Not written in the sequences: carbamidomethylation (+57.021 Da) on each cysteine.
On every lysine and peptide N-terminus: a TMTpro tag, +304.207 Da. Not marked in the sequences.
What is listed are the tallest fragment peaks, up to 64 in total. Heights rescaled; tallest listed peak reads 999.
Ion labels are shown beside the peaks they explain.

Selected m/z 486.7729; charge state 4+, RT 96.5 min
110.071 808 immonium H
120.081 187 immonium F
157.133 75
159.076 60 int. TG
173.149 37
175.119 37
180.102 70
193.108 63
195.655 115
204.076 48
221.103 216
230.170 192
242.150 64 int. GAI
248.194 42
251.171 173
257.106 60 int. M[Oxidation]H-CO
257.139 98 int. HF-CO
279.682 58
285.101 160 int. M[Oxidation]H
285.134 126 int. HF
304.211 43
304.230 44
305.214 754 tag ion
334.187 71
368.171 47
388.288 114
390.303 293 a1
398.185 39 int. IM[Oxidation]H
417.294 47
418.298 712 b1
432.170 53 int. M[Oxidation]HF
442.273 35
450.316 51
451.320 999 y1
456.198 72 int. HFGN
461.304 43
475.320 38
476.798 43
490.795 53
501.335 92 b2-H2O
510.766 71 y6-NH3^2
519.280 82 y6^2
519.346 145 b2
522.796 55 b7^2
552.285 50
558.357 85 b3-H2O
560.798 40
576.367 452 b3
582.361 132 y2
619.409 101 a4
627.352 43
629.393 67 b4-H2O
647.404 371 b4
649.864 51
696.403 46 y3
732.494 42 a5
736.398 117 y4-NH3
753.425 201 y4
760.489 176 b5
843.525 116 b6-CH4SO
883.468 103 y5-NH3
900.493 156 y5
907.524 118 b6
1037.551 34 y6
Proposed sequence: LTGAIM[Oxidation]HFGNMK (prob. 0.99)
Molecular formula: C74[13C]14H144N18[15N]4O22S2 | Precursor mass error: +0.4 ppm | Intensity explained: 79% | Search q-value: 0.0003 | Order taken from the database: none

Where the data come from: The biological source of the sample is Homo sapiens. The enzyme used for digestion was trypsin. The spectra come from Orbitrap Exploris 480, and fragmentation was by HCD.